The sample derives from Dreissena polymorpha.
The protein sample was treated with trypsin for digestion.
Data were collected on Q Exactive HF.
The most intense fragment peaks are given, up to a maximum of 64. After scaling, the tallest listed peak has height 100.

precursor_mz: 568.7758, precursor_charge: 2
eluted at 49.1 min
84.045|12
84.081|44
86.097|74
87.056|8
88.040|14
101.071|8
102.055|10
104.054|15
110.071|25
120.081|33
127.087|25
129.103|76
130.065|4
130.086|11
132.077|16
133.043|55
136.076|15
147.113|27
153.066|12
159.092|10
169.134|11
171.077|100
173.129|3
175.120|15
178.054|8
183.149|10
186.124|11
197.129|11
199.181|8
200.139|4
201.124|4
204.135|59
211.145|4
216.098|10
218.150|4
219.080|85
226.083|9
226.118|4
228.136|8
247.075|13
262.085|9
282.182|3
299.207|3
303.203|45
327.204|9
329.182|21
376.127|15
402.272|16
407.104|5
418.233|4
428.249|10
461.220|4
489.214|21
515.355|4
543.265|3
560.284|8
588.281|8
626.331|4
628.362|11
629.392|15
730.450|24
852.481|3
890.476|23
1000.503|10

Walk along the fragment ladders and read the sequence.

Precursor: m/z 568.7758; charge: 2+; neutral mass: 1135.537 Da.

y series | from C-terminus | start H2O + H+ (19.018):
y1 147.113: +128.095 = K
y2 204.135: +57.022 = G
y3 303.203: +99.068 = V
y4 402.272: +99.069 = V
y5 515.355: +113.083 = L/I
y7 730.450: +215.095 = a gap that could be N + T, or Q + S
y8 890.476: +160.026 = C(+57.02)
MH+ minus the last y ion: 246.07 = a gap that could be D + M

b ladder as read from the N-terminus, with a proton (1.007) as the base:
b2 247.075: +246.068 = a gap that could be D + M
b3 407.104: +160.029 = C(+57.02)

Putting the steps together: [246.068]C(cam)[215.095]LVVGK. This is not a full sequence. L = Leu or Ile.

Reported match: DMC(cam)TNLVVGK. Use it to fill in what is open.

DM accounts for the 246.068 gap (calc. 246.067).
TN accounts for the 215.095 gap (calc. 215.091).
Its calculated mass is 1135.537 Da, and the precursor gives 1135.537.

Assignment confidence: 99%
Fragment ions:
* 147.113 = y1
* 204.135 = y2
* 303.203 = y3
* 402.272 = y4
* 515.355 = y5
* 730.450 = y7
* 890.476 = y8
* 247.075 = b2
* 407.104 = b3
* 129.103 = y1-H2O
* 130.086 = y1-NH3
* 186.124 = y2-H2O
* 88.040 = a1
* 219.080 = a2
* 327.204 = NLV internal
* 329.182 = TNL internal
* 376.127 = C(cam)TN internal
* 428.249 = TNLV internal
* 489.214 = C(cam)TNL internal
* 84.081 = imm. K-NH3
* 86.097 = imm. L/I
* 87.056 = imm. N
* 104.054 = imm. M
* 133.043 = imm. C(cam)